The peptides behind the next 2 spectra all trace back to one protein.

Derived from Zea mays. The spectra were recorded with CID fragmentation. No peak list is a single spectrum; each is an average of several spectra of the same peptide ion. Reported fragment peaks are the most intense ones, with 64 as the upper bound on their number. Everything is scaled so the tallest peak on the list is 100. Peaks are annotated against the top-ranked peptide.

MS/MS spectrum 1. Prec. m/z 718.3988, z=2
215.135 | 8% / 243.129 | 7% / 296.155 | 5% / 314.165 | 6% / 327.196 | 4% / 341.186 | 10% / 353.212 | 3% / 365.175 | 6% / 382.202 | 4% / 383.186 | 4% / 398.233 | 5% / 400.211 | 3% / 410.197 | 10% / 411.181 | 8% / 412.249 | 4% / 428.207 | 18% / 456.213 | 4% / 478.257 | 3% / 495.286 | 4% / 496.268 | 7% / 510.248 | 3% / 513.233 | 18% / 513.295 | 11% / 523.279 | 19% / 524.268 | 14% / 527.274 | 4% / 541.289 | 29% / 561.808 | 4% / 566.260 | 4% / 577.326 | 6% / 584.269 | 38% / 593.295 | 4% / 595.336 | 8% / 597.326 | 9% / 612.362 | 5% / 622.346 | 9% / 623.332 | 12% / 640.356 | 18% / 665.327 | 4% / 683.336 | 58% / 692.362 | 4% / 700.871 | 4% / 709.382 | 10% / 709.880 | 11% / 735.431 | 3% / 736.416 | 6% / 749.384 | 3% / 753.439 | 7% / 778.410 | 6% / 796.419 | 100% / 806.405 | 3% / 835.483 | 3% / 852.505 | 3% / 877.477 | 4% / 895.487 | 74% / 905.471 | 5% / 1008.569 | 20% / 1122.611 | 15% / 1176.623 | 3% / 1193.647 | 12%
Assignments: 341.186: y3+; 456.213: y4+; 513.233: y5+; 584.269: y6+; 683.336: y7+; 796.419: y8+; 895.487: y9+; 1008.569: y10+; 1122.611: y11+; 561.808: y11++; 1193.647: y12+; 597.326: y12++; 243.129: b2+; 314.165: b3+; 428.207: b4+; 541.289: b5+; 640.356: b6+; 753.439: b7+; 852.505: b8+; 566.260: y6-H2O+; 665.327: y7-H2O+; 778.410: y8-H2O+; 877.477: y9-H2O+; 1176.623: y12-NH3+; 296.155: b3-H2O+; 410.197: b4-H2O+; 411.181: b4-NH3+; 523.279: b5-H2O+; 524.268: b5-NH3+; 622.346: b6-H2O+; 623.332: b6-NH3+; 735.431: b7-H2O+; 736.416: b7-NH3+; 835.483: b8-NH3+; 215.135: a2+; 400.211: a4+; 513.295: a5+; 612.362: a6+; 709.382: p-H2O++; 709.880: p-NH3++; 327.196: internal NLV; 398.233: internal ANLV; 412.249: internal LANL
Proposed peptide: ELANLVIVAGDHGK (99%)

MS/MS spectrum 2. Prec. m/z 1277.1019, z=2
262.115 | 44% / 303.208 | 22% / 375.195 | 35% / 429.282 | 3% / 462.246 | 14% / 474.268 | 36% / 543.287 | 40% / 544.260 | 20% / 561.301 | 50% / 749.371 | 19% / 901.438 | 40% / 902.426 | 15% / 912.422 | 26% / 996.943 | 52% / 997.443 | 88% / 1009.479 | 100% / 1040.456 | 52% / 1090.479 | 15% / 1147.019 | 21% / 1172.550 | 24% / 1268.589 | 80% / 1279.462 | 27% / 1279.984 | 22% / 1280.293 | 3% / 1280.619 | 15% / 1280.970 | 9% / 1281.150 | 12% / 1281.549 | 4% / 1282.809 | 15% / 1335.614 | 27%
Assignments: 303.208: y2+; 749.371: y6+; 912.422: y7+; 1009.479: y8+; 1172.550: y9+; 1335.614: y10+; 996.943: y17++; 1040.456: y18++; 262.115: b2+; 375.195: b3+; 474.268: b4+; 561.301: b5+; 901.438: b9+; 543.287: b5-H2O+; 544.260: b5-NH3+; 1268.589: p-NH3++; 902.426: b9+ M+1; 997.443: y17++ M+1
Proposed peptide: FNIVSPGADMSVYYPYTETDKR (99%)

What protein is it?
Sucrose synthase 1 (SH-1, P04712).

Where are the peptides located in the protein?
FNIVSPGADMSVYYPYTETDKR (516-537), ELANLVIVAGDHGK (597-610).

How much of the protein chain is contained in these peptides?
In residues: 36 of 802, or 4%.